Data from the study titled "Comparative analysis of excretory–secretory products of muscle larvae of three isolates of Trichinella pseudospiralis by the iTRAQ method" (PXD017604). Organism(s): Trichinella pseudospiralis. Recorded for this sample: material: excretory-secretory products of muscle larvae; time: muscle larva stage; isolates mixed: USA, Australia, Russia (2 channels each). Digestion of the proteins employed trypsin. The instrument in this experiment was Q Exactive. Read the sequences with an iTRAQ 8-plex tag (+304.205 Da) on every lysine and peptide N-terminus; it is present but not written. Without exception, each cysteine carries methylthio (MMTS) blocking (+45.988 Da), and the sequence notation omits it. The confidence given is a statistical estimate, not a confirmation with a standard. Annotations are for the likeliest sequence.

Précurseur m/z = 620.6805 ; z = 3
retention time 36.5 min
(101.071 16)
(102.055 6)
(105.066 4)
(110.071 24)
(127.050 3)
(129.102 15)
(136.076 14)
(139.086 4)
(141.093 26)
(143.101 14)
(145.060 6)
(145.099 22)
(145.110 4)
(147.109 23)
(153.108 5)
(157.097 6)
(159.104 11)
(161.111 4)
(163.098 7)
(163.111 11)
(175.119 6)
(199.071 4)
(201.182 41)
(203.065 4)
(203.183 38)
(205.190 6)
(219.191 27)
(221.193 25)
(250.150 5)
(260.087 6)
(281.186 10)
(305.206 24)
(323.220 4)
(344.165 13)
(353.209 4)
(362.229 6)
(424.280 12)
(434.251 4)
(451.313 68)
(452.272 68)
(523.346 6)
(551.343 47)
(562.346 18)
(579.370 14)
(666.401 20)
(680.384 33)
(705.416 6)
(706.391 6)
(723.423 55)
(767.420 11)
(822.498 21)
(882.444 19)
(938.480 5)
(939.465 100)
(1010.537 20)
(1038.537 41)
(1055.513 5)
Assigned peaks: 451.313 is y1 +K, 579.370 is y2 +Q, 666.401 is y3 +S, 723.423 is y4 +G, 822.498 is y5 +V, 452.272 is b1 +F, 551.343 is b2 +V, 680.384 is b3 +E, 767.420 is b4 +S, 882.444 is b5 +D, 939.465 is b6 +G, 1038.537 is b7 +V, 562.346 is y2-NH3, 705.416 is y4-H2O, 706.391 is y4-NH3, 353.209 is y4-H2O 2+, 424.280 is a1, 523.346 is a2, 1010.537 is a7, 127.050 is internal GS-H2O, 129.102 is internal GV-CO, 145.060 is internal GS, 157.097 is internal GV, 203.065 is internal SD, 260.087 is internal SDG, 101.071 is imm. Q, 102.055 is imm. E
Top hit: FVESDGVVGSQK
Confidence in the match: almost certain, 99%
Other candidates: none
PTMs: only the fixed ones
Elemental formula: C68[13C]14H134N20[15N]2O26
Mass error: -2.9 ppm
Bond coverage: 11 of 11
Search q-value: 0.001
From protein: Protein disulfide-isomerase (pdi-2, A0A0V1IVF8)
Protein positions: 485-496
Precursor neutral mass: 1859.020 Da
Stretches of unproven order: none